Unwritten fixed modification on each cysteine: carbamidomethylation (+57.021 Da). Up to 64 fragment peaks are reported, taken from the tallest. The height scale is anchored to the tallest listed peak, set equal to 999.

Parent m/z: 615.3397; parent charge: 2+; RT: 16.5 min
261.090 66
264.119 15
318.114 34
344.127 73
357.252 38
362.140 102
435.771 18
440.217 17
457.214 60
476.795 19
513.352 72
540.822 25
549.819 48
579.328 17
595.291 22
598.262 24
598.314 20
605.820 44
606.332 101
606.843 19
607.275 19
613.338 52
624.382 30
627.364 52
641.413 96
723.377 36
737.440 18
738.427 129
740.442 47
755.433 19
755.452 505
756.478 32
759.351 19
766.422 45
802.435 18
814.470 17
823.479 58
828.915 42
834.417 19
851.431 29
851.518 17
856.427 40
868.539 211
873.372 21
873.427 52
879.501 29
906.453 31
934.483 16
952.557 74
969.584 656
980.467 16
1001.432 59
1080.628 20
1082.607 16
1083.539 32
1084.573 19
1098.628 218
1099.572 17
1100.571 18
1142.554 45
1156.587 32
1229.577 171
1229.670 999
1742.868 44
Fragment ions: 261.090 -> b2, 344.127 -> b3-H2O, 357.252 -> y3, 362.140 -> b3, 457.214 -> b4-H2O, 513.352 -> y4, 540.822 -> y9-H2O(2+), 549.819 -> y9(2+), 606.332 -> prec-H2O(2+), 624.382 -> y5-NH3, 641.413 -> y5, 738.427 -> y6-NH3, 755.452 -> y6, 851.518 -> y7-NH3, 868.539 -> y7, 873.427 -> b7, 952.557 -> y8-NH3, 969.584 -> y8, 1080.628 -> y9-H2O, 1098.628 -> y9, 1229.670 -> prec
Candidate peptides:
  METLNQRPIK (prob. 0.99)
PTMs: none
Molecular formula: C52H92N16O16S
Backbone bonds with an ion: 7 of 9
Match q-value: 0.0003

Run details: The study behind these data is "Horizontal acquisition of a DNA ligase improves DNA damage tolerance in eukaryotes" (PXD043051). Organism of origin: Adineta vaga. The sample: material: whole animal soluble protein extract. The proteins underwent trypsin digestion. Measured on timsTOF Pro.